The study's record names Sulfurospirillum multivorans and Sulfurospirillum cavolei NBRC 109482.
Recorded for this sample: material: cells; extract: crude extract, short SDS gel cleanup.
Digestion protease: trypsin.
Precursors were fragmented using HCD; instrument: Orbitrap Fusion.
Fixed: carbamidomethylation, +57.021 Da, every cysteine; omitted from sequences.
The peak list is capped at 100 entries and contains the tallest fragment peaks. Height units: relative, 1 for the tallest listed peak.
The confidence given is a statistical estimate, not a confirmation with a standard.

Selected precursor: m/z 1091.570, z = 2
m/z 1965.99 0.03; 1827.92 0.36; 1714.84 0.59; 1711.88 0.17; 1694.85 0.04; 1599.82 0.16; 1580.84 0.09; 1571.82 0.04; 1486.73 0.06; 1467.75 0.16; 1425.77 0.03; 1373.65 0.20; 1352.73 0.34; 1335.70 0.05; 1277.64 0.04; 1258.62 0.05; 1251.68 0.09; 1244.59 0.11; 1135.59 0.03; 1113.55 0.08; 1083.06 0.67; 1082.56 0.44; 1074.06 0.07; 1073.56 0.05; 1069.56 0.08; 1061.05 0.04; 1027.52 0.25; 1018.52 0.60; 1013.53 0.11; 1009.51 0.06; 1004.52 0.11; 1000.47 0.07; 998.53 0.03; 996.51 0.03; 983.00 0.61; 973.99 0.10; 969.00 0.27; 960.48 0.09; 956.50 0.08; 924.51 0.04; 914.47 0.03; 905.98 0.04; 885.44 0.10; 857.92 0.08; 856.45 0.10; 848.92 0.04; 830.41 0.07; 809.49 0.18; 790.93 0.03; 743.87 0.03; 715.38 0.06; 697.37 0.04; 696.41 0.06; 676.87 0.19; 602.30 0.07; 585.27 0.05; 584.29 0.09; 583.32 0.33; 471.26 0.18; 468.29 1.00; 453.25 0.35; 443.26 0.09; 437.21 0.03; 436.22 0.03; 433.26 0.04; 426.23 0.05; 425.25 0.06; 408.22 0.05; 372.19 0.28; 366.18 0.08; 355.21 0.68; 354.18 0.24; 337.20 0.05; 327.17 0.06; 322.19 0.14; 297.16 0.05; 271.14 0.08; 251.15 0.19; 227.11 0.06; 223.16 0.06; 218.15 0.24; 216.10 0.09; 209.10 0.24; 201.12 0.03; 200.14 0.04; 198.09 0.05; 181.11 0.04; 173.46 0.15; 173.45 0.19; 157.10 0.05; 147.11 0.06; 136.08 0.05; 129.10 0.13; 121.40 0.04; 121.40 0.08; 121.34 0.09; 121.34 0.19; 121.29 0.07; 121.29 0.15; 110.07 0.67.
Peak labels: {"468.29": "y4", "355.21": "y3", "1083.06": "precursor-NH3^2+", "110.07": "Imm-H", "983.00": "b18^2+", "1018.52": "b19^2+", "1714.84": "b16", "1082.56": "precursor-H2O^2+", "1827.92": "b17", "453.25": "b5-H2O", "1352.73": "y12", "583.32": "y5", "372.19": "b4", "218.15": "y2", "209.10": "internal-HA", "354.18": "b4-H2O", "1373.65": "b13", "251.15": "internal-LH", "676.87": "y12^2+", "471.26": "b5", "809.49": "y7", "1711.88": "y15", "1599.82": "b15", "1467.75": "y13", "322.19": "internal-LHA", "129.10": "a2", "1004.52": "y18-H2O^2+", "1013.53": "y18^2+", "973.99": "b18-H2O^2+", "856.45": "y15^2+", "584.29": "b6-H2O", "216.10": "internal-NT", "1251.68": "y11", "1580.84": "y14", "443.26": "a5", "271.14": "b3", "857.92": "b16^2+", "956.50": "y17^2+", "366.18": "internal-DLH", "602.30": "b6", "830.41": "b8", "147.11": "y1", "696.41": "y6", "715.38": "b7", "1009.51": "b19-H2O^2+", "1486.73": "b14", "223.16": "internal-LH-CO", "1258.62": "b12", "198.09": "internal-NT-H2O", "337.20": "y3-H2O", "157.10": "b2", "1335.70": "y12-NH3", "585.27": "b6-NH3", "924.51": "y8", "1694.85": "y15-NH3", "181.11": "internal-HA-CO", "905.98": "y16^2+", "1571.82": "a15", "200.14": "y2-H2O", "848.92": "b16-H2O^2+", "697.37": "b7-H2O", "201.12": "y2-NH3", "743.87": "b14^2+", "914.47": "b17^2+", "437.21": "internal-DLHA", "790.93": "y14^2+"}
Proposed peptide: GVNTVMLDTGNRDLIDLHAK
Confidence: confident
Modified residues: none
Chemical formula: C92H156N28O31S
Theoretical neutral mass: 2181.1212 Da
Explained intensity: 81%
Bond coverage: 16 of 19
From protein: Oxaloacetate decarboxylase alpha chain (SMUL_0789, A0AA86E1R8)
Location: 87-106
Order not shown by the fragments: G1-V2, G10-R12